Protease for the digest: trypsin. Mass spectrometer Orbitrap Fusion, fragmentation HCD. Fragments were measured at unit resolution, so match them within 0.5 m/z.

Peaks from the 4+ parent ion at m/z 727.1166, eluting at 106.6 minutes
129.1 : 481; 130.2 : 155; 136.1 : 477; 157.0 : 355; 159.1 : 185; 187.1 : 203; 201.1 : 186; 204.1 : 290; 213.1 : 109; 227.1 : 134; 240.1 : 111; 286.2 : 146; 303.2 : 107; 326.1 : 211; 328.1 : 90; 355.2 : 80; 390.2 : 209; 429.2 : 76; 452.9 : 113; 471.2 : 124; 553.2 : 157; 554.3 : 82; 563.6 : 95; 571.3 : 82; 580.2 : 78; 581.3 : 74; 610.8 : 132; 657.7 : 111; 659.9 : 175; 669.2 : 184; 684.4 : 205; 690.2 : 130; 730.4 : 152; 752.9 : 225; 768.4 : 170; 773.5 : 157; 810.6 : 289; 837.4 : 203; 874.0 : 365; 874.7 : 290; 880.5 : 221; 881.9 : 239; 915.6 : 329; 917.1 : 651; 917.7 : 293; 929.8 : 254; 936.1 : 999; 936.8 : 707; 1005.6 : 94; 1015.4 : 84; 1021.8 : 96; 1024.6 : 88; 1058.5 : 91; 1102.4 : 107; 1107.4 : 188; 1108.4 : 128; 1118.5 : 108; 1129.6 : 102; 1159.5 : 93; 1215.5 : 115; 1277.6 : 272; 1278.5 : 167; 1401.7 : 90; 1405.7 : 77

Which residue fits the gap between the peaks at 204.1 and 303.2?
With a residue mass of 99.1, valine (V) matches the gap of 99.1.

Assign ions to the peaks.
mz,ion
204.1,y2
303.2,y3
390.2,y4
553.2,y5
1107.4,y9
610.8,y10(2+)
1277.6,y11
1405.7,y12
768.4,y13(2+)
881.9,y15(2+)
1024.6,y18(2+)
874.0,y23(3+)
936.1,y25(3+)
157.0,b2
286.2,b3
1021.8,b19(2+)
355.2,b4-H2O
129.1,a2 or y1-H2O
187.1,y2-NH3 or b4(2+)
917.1,y24(3+) or y16(2+)
136.1,Imm-Y
1108.4,y9 iso1
1278.5,y11 iso1

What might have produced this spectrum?
VGESLDRTTIADIEKGLEDFYYSVGK - 99%

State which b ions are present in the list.
b2, b3 and b19.